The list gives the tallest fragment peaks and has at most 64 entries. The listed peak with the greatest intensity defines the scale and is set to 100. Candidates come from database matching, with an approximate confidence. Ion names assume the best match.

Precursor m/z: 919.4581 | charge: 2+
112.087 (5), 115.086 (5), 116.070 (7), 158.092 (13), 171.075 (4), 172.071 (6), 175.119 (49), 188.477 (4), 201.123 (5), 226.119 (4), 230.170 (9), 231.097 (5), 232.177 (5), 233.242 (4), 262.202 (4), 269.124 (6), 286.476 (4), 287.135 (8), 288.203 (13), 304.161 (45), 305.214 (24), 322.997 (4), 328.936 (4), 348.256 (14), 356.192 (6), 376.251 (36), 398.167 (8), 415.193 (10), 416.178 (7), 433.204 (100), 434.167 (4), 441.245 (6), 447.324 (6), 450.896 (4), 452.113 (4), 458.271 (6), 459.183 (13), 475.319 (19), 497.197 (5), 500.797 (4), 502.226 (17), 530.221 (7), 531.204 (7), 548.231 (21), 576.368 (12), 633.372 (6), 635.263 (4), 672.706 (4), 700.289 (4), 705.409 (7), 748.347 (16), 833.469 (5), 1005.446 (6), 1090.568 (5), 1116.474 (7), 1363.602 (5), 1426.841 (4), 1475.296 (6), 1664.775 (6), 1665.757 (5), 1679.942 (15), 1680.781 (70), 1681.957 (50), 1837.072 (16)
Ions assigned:
- 433.204: y3
- 175.119: y1
- 304.161: y2
- 376.251: b1
- 305.214: cleaved tag
- 548.231: y4
- 475.319: b2
- 748.347: y6
- 348.256: a1
- 158.092: y1-NH3
- 576.368: b3
- 415.193: y3-H2O
- 287.135: y2-NH3
- 1116.474: y10-NH3
- 705.409: b4
- 531.204: y4-NH3
- 530.221: y4-H2O
- 416.178: y3-NH3
- 447.324: a2
- 1005.446: y9
- 1363.602: y12
- 833.469: b5
- 231.097: internal-TE
- 112.087: immonium R-NH3
- 1090.568: b8
- 201.123: internal-VT
- 635.263: y5
Best hit: [TMTpro]-AVTEQGAELSN[Deamidated]EER
Confidence: almost certain, 99%
Competing matches: none in contention
Calculated mass: 1836.9026 Da
Precursor mass error: -0.5 ppm
Protein match: 14-3-3 protein theta (Ywhaq, P68254)
Measured neutral mass: 1836.902 Da
Order not fixed by the main ion series: G6-E8

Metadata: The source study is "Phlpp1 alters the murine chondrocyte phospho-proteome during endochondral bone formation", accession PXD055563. The sample is from Mus musculus. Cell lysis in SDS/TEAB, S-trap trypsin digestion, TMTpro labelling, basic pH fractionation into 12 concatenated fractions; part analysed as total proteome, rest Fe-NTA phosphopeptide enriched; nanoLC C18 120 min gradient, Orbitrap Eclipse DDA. Conditions of this sample: material: chondrocytes; extract: total protein (unenriched); fraction: 06. Proteins were cut into peptides with trypsin.